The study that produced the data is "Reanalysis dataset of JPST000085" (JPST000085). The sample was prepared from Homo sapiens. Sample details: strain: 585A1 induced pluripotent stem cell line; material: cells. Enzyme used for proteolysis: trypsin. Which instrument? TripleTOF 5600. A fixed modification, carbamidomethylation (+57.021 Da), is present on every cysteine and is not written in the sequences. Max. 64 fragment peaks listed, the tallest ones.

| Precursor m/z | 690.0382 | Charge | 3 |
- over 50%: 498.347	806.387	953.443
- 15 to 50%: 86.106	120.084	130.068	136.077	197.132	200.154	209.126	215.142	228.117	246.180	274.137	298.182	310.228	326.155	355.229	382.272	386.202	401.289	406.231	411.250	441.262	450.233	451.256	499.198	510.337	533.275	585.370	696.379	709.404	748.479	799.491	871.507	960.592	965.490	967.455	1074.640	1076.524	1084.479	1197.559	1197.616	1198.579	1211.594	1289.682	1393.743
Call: TLVFTLPVIMFCLEQEK
Certainty: fairly confident, 90%
Could also be: none in contention
Modified residues: only the fixed ones
Error: +6.9 ppm
Share of listed intensity explained: 28%
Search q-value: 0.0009
Protein: Probable ATP-dependent RNA helicase DDX41 (DDX41, Q9UJV9)
Position in protein: 232-248
Precursor neutral mass: 2067.093 Da
Peak assignments: 806.387: y6, 953.443: y7, 1084.479: y8, 1197.559: y9, 215.142: b2, 386.202: y3-H2O, 120.084: imm(F), 130.068: y2-NH3++, 197.132: b2-H2O